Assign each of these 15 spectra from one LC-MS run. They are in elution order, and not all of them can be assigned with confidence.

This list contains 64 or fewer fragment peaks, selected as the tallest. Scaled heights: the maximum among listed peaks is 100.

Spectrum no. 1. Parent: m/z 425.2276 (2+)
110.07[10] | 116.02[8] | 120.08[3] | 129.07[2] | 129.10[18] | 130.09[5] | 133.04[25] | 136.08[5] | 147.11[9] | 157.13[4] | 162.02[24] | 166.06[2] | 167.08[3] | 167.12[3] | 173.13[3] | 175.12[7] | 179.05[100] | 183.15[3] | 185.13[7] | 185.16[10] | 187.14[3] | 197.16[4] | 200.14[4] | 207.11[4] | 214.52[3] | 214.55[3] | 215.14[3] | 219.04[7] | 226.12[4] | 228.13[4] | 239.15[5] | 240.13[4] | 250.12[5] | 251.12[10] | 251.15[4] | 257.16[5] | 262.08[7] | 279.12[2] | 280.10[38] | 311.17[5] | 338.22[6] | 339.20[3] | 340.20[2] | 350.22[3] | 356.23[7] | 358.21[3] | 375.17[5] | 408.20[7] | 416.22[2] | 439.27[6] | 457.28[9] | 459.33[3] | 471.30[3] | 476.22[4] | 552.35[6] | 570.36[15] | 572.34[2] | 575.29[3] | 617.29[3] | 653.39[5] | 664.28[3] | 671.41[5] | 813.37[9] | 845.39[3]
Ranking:
  KQVTLTC(+57.02): 0.99
Bond coverage: 5 of 6 | Measured neutral mass: 848.441 Da
Interpreted peaks: y1 (179.05); y2 (280.10); b2 (257.16); b3 (356.23); b4 (457.28); b5 (570.36); b6 (671.41); y2-H2O (262.08); y3-H2O (375.17); y4-H2O (476.22); b2-H2O (239.15); b2-NH3 (240.13); b3-H2O (338.22); b3-NH3 (339.20); b4-H2O (439.27); b5-H2O (552.35); b6-H2O (653.39); precursor-H2O++ (416.22); int. TL-CO (187.14); int. QV-CO (200.14); int. TL (215.14); int. QV (228.13); immonium C(cam) (133.04)

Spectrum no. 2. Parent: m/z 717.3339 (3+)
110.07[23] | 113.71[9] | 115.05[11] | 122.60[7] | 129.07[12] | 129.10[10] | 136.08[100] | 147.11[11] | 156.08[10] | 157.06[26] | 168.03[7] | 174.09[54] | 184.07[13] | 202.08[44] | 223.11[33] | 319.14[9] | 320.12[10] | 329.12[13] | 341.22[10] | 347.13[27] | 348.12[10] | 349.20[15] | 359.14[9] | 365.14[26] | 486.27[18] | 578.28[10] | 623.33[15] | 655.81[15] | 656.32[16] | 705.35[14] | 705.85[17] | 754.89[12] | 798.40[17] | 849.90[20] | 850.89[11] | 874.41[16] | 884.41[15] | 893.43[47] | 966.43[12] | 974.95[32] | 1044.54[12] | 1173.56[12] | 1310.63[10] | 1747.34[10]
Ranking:
  NSYSCSVVHEGLHNHHTTK: 0.99
Bond coverage: 13 of 18 | Measured neutral mass: 2148.980 Da
Interpreted peaks: y1 (147.11); y4 (486.27); y5 (623.33); y7 (874.41); y9 (1044.54); y10 (1173.56); y11 (1310.63); y11++ (655.81); y12++ (705.35); y13++ (754.89); y14++ (798.40); y15++ (849.90); y16++ (893.43); y17++ (974.95); b2 (202.08); b3 (365.14); y1-H2O (129.10); y10-H2O++ (578.28); y16-H2O++ (884.41); y17-NH3++ (966.43); b2-H2O (184.07); b3-H2O (347.13); b3-NH3 (348.12); a2 (174.09); immonium H (110.07); immonium Y (136.08); y11++ 13C (656.32); y12++ 13C (705.85)

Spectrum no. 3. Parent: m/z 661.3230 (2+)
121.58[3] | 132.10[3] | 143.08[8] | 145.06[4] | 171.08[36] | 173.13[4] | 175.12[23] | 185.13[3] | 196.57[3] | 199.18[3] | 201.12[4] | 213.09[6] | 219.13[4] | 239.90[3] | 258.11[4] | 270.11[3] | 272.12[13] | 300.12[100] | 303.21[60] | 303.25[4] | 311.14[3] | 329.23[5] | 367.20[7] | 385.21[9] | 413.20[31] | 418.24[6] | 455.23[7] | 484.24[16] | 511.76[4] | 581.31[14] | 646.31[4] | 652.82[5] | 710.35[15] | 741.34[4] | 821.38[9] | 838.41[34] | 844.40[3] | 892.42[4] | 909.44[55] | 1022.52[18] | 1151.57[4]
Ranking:
  (+26.02)-SGELAQEYDKR: 0.85
  another sequence or form: 0.15
Bond coverage: 9 of 10 | Measured neutral mass: 1320.631 Da
Interpreted peaks: y1 (175.12); y2 (303.21); y3 (418.24); y4 (581.31); y5 (710.35); y6 (838.41); y7 (909.44); y7++ (455.23); y8 (1022.52); y8++ (511.76); y9 (1151.57); b2 (171.08); b3 (300.12); b4 (413.20); b5 (484.24); b7 (741.34); y6-NH3 (821.38); y7-NH3 (892.42); a2 (143.08); a3 (272.12); a4 (385.21); precursor-NH3++ (652.82); int. LA (185.13); int. QE (258.11)

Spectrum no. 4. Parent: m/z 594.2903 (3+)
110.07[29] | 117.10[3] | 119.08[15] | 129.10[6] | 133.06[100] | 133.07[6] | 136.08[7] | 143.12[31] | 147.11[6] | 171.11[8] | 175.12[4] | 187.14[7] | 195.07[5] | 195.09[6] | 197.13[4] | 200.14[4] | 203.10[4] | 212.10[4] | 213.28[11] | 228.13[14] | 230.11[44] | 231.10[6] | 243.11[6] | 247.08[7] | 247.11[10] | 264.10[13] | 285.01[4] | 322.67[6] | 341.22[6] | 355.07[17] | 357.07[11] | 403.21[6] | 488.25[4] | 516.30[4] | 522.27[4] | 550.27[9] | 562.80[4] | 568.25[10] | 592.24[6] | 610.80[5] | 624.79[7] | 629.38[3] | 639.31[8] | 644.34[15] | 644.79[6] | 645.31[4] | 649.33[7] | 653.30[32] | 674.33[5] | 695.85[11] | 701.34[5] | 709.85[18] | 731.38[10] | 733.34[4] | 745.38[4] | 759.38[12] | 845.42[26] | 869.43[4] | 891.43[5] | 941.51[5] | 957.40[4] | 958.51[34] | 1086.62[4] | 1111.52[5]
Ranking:
  GINQHVQNGYHGIVMN: 0.99
Bond coverage: 10 of 15 | Measured neutral mass: 1779.849 Da
Interpreted peaks: y1 (133.06); y2 (264.10); b2 (171.11); b5 (550.27); b6 (649.33); b8 (891.43); b10 (1111.52); b11++ (624.79); b12++ (653.30); b13++ (709.85); b14++ (759.38); y2-NH3 (247.08); b12-NH3++ (644.79); b13-NH3++ (701.34); a2 (143.12); a5 (522.27); int. IN-CO (200.14); int. IN (228.13); int. NQ (243.11); immonium H (110.07); immonium Y (136.08)

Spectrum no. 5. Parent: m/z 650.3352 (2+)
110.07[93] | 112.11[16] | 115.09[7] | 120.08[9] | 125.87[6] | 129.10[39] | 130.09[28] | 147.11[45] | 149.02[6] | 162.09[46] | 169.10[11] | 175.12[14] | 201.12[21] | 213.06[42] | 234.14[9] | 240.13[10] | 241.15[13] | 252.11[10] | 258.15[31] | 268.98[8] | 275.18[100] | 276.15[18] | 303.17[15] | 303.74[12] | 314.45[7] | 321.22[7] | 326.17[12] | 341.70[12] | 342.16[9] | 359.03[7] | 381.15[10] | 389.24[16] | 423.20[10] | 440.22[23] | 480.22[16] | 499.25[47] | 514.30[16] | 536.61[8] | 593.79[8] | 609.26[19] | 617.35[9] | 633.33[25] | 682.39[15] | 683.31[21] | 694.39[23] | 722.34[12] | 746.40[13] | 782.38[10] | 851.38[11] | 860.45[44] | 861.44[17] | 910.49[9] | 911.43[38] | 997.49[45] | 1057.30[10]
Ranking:
  (+26.02)-LYHNEVEIEK: 0.70
  another sequence or form: 0.30
Measured neutral mass: 1298.656 Da
Interpreted peaks: y1 (147.11); y2 (276.15); y3 (389.24); y5 (617.35); y8 (997.49); y8++ (499.25); b2 (303.17); b3 (440.22); b5 (683.31); b5++ (342.16); b6 (782.38); b7 (911.43); y1-H2O (129.10); y1-NH3 (130.09); y2-H2O (258.15); a1 (112.11); a2 (275.18); int. HN (252.11); int. HNE (381.15); int. HNEV (480.22); immonium H (110.07)

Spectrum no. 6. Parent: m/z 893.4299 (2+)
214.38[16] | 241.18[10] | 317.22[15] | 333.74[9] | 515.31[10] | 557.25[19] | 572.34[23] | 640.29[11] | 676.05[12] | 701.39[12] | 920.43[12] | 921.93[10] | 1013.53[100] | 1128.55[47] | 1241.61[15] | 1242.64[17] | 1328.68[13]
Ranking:
  SEGPSSLDPSQEGPTGLK: 0.90
Bond coverage: 7 of 17 | Measured neutral mass: 1784.845 Da
Interpreted peaks: y3 (317.22); y5 (515.31); y6 (572.34); y7 (701.39); y10 (1013.53); y11 (1128.55); y13 (1328.68); b7-H2O (640.29)

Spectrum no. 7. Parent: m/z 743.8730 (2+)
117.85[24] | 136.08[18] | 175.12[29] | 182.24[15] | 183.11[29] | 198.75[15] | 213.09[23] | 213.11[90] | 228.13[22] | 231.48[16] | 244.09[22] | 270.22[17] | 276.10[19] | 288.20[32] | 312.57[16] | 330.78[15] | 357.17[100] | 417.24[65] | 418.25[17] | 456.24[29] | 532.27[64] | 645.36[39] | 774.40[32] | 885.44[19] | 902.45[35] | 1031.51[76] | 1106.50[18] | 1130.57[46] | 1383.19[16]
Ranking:
  LDQVEQELN(+0.98)ELR: 0.99
Bond coverage: 9 of 11 | Measured neutral mass: 1485.731 Da
Interpreted peaks: y1 (175.12); y2 (288.20); y3 (417.24); y4 (532.27); y5 (645.36); y6 (774.40); y7 (902.45); y8 (1031.51); y9 (1130.57); b3 (357.17); b4 (456.24); y7-NH3 (885.44); int. QV (228.13); int. DQ (244.09)

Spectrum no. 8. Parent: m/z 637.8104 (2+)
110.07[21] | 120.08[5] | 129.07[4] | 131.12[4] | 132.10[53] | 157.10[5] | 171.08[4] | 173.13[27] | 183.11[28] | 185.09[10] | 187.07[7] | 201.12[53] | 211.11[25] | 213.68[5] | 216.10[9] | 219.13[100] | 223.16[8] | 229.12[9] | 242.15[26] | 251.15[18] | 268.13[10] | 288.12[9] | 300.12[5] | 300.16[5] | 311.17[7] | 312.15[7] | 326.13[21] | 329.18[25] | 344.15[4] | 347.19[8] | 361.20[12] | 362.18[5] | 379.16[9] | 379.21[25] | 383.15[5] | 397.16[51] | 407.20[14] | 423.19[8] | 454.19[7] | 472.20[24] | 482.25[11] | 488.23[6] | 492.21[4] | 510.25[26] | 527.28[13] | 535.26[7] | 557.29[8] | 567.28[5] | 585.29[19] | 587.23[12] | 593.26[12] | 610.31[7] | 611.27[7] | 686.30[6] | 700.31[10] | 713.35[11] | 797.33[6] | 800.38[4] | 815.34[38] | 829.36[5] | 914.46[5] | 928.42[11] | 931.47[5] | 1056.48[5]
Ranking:
  EVDPSTGELQSL: 0.99
Bond coverage: 7 of 11 | Measured neutral mass: 1273.606 Da
Interpreted peaks: y1 (132.10); y2 (219.13); y3 (347.19); y9 (931.47); b2 (229.12); b3 (344.15); b7 (686.30); b8 (815.34); b9 (928.42); b10 (1056.48); y3-H2O (329.18); y9-NH3 (914.46); b2-H2O (211.11); b3-H2O (326.13); b4-H2O (423.19); b6-H2O (611.27); b8-H2O (797.33); a2 (201.12); int. PS-CO (157.10); int. PS (185.09); int. GE (187.07); int. QS (216.10); int. LQ (242.15); int. TGE (288.12); int. DPS (300.12); int. GEL (300.16); int. VDP (312.15); int. PSTGE (472.20); int. PSTGEL (585.29)

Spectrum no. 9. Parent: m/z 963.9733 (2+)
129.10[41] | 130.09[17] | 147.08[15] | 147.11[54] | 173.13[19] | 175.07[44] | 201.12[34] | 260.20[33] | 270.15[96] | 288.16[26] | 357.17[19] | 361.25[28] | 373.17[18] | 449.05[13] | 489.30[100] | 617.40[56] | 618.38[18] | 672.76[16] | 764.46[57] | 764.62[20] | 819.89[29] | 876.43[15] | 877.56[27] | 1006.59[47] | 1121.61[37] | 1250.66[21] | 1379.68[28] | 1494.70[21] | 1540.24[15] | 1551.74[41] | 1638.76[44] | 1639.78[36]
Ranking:
  SSLSGDEEDELFKGATLK picked at isotope +1: 0.99
Bond coverage: 14 of 17 | Measured neutral mass: 1925.932 Da (M+1 peak)
Interpreted peaks: y1 (147.11); y2 (260.20); y3 (361.25); y5 (489.30); y6 (617.40); y7 (764.46); y8 (877.56); y9 (1006.59); y10 (1121.61); y11 (1250.66); y12 (1379.68); y14 (1551.74); y15 (1638.76); y15++ (819.89); y16++ (876.43); b2 (175.07); b3 (288.16); y1-H2O (129.10); y1-NH3 (130.09); b3-H2O (270.15); b4-H2O (357.17); a2 (147.08); int. SL-CO (173.13); int. SL (201.12); int. LSGD (373.17)

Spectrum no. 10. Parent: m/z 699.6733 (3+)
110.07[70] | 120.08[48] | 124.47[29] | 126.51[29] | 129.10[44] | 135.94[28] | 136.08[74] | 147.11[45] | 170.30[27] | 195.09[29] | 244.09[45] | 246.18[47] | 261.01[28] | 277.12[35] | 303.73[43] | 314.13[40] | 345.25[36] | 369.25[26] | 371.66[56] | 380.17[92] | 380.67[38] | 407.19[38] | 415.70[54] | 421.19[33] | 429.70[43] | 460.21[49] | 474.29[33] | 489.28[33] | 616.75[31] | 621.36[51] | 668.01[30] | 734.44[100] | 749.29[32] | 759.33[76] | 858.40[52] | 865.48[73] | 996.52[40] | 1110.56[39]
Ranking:
  GHHQQNGVENMMLFEVVK: 0.99
Bond coverage: 13 of 17 | Measured neutral mass: 2095.998 Da
Interpreted peaks: y1 (147.11); y2 (246.18); y3 (345.25); y4 (474.29); y5 (621.36); y6 (734.44); y7 (865.48); y8 (996.52); y9 (1110.56); b2 (195.09); b4 (460.21); b7 (759.33); b7++ (380.17); b8 (858.40); b8++ (429.70); y1-H2O (129.10); b3-H2O (314.13); b7-NH3++ (371.66); b8-NH3++ (421.19); int. EN (244.09); int. FE (277.12); immonium H (110.07); immonium F (120.08)

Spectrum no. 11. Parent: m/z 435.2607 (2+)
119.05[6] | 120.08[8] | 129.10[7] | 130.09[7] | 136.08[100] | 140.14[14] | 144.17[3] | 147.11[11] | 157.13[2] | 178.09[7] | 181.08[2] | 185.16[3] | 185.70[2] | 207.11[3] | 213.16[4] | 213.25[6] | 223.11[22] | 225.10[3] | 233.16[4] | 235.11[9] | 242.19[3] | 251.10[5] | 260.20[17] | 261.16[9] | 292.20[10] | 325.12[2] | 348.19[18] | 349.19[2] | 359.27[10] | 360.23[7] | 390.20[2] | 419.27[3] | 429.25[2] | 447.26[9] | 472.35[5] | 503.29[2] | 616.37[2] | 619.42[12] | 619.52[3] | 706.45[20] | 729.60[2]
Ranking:
  YSFLVLK: 0.99
Bond coverage: 6 of 6 | Measured neutral mass: 868.507 Da
Interpreted peaks: y1 (147.11); y2 (260.20); y3 (359.27); y4 (472.35); y5 (619.42); y6 (706.45); b2 (251.10); y1-H2O (129.10); y1-NH3 (130.09); y2-H2O (242.19); a2 (223.11); int. LV-CO (185.16); int. SF-CO (207.11); int. LV (213.16); int. FL-CO (233.16); int. SF (235.11); int. FL (261.16); int. SFL (348.19); int. FLV (360.23); int. SFLV (447.26); immonium F (120.08); immonium Y (136.08)

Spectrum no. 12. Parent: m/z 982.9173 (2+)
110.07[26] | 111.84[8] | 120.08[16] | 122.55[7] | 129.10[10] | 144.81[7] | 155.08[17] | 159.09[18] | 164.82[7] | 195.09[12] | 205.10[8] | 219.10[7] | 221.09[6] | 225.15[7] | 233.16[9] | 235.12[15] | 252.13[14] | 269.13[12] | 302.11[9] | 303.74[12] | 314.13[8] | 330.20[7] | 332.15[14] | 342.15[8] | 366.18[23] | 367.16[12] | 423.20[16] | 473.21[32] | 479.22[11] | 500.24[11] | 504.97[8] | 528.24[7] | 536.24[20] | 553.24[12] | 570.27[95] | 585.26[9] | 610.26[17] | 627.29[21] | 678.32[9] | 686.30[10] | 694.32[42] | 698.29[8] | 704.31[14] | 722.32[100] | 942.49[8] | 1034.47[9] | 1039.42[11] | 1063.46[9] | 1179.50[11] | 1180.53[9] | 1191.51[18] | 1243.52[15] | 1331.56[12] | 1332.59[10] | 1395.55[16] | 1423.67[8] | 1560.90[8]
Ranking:
  HGHFGWPGWEM(+15.99)GPPGNW: 0.80
  HGHFGWP(+15.99)GWEMGPPGNW: 0.20
Measured neutral mass: 1963.820 Da
Interpreted peaks for the first candidate: y1 (205.10); y4 (473.21); y5 (570.27); y6 (627.29); y11 (1243.52); b2 (195.09); b3 (332.15); b4 (479.22); b5 (536.24); b6 (722.32); b10 (1191.51); b12 (1395.55); b12++ (698.29); y2-NH3 (302.11); y5-NH3 (553.24); y6-NH3 (610.26); b3-H2O (314.13); b6-H2O (704.31); a6 (694.32); int. PG (155.08); int. GPP (252.13); int. PGN (269.13); int. PPGN (366.18); int. HFGW (528.24); immonium H (110.07); immonium F (120.08); immonium W (159.09)

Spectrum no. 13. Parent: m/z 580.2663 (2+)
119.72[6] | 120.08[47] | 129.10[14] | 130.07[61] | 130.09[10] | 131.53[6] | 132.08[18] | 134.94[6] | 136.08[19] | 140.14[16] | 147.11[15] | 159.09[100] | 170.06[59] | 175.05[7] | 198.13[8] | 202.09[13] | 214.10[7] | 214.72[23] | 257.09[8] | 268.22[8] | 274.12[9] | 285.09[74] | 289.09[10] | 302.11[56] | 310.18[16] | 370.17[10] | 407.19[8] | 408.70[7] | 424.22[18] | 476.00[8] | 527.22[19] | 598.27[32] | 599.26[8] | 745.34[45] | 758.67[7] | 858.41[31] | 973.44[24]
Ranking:
  WDLFACNYK: 0.99
Bond coverage: 8 of 8 | Measured neutral mass: 1158.518 Da
Interpreted peaks: y1 (147.11); y2 (310.18); y3 (424.22); y4 (527.22); y5 (598.27); y6 (745.34); y8 (973.44); b2 (302.11); y1-H2O (129.10); y1-NH3 (130.09); y3-NH3 (407.19); a2 (274.12); int. AC (175.05); int. ACN (289.09); immonium F (120.08); immonium Y (136.08); immonium W (159.09)

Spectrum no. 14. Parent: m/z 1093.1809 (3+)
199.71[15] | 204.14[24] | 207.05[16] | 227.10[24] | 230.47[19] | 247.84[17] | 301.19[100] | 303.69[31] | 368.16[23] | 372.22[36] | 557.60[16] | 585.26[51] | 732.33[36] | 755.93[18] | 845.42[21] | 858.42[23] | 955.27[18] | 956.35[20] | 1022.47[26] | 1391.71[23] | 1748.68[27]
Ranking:
  (+26.02)-NSSAQAFLGPENPEEPYLDGINYNC(+57.02)VAPGK: 0.40
  another sequence or form: 0.60
Measured neutral mass: 3276.521 Da
Interpreted peaks: y2 (204.14); y3 (301.19); y4 (372.22); y9 (1022.47); b6 (585.26); b7 (732.33); b8 (845.42); b4-H2O (368.16); int. PE (227.10)

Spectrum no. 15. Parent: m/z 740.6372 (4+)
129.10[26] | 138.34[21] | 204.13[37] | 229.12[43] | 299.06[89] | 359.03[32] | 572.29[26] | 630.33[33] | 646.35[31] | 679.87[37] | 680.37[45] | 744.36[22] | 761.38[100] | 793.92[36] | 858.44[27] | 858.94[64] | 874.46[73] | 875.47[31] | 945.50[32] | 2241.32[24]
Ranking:
  AIHSYKPAPFFVLDEIDAALDNTNIGK: 0.90
Bond coverage: 9 of 26 | Measured neutral mass: 2958.520 Da
Interpreted peaks: y2 (204.13); y6 (646.35); y7 (761.38); y8 (874.46); y9 (945.50); b11++ (630.33); b12++ (679.87); b14++ (793.92); b15++ (858.44); y1-H2O (129.10); y7-NH3 (744.36); int. LD (229.12); b12++ 13C (680.37)

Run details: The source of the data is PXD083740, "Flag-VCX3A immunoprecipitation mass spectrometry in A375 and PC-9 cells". The sample was taken from Homo sapiens. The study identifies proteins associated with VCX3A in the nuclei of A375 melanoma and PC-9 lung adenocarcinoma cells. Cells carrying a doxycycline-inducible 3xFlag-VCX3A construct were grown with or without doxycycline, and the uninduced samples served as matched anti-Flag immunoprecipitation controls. Recorded for this sample: material: nuclear extract; genotype: doxycycline-inducible 3xFlag-VCX3A; extract: anti-Flag immunoprecipitate. Peptides were generated by digestion with trypsin. Setup: Q Exactive HF, HCD.